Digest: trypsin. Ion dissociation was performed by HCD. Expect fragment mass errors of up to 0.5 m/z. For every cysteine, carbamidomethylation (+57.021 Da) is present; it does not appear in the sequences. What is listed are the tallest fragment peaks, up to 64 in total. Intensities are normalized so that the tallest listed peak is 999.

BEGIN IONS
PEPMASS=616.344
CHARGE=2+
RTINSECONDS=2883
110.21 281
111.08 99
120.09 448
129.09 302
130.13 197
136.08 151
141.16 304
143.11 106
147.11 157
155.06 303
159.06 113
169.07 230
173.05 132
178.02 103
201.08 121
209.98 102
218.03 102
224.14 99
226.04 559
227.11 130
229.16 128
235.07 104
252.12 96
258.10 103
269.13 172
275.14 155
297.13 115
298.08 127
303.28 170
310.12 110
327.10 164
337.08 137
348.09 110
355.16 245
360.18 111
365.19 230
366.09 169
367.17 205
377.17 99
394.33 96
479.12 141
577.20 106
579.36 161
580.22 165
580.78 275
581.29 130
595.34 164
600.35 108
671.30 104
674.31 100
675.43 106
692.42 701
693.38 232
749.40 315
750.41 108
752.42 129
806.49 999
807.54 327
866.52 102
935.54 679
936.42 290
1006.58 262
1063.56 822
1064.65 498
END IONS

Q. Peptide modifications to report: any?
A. Negative.

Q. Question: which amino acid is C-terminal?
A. The residue is leucine or isoleucine (L/I).

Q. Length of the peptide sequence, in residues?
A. Residue count: 13.

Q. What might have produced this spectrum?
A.
1. APGAEGGPPLRPL (almost certain)

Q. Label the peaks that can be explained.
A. 806.49: y(8), 1063.56: y(11), 692.42: y(6), 935.54: y(9), 226.04: b(3), 1064.65: y(11) M+1, 807.54: y(8) M+1, 749.40: y(7), 141.16: a(2), 936.42: y(9) M+1, 580.78: y(12)++, 1006.58: y(10), 693.38: y(6) M+1, 169.07: b(2), 269.13: a(4), 595.34: y(5), 229.16: y(2), 297.13: b(4), 750.41: y(7) M+1, 675.43: y(6)-NH3